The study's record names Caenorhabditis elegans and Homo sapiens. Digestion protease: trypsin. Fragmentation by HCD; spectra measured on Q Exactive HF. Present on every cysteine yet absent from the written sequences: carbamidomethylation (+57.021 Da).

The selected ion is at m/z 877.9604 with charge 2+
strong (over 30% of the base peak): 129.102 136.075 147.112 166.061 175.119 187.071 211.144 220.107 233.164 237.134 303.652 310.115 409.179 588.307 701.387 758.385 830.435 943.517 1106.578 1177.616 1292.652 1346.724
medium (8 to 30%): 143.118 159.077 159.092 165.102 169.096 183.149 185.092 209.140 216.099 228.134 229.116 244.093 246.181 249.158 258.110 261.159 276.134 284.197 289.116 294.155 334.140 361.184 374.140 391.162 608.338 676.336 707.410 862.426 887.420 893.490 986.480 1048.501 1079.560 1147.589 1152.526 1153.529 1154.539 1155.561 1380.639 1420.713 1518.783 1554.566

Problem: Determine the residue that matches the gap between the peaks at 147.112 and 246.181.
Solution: The spacing of 99.069 matches valine (V), whose residue mass is 99.068.

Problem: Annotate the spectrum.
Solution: 237.134 [b2] | 409.179 [b4] | 129.102 [y1-H2O] | 1346.724 [y11] | 310.115 [HGD internal] | 147.112 [y1] | 893.490 [y7] | 159.092 [immonium W] | 608.338 [y5] | 209.140 [a2] | 294.155 [b3] | 1518.783 [y13] | 1079.560 [y8] | 707.410 [y6] | 1048.501 [b9] | 862.426 [b8] | 676.336 [b7] | 1147.589 [b10] | 246.181 [y2]

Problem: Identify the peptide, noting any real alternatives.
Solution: VHGDPAVWWVSQFVK (probable)

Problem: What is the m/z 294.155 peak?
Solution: The signal at m/z 294.155 is annotated b3: the first 3 residues (VHG), charge 1+.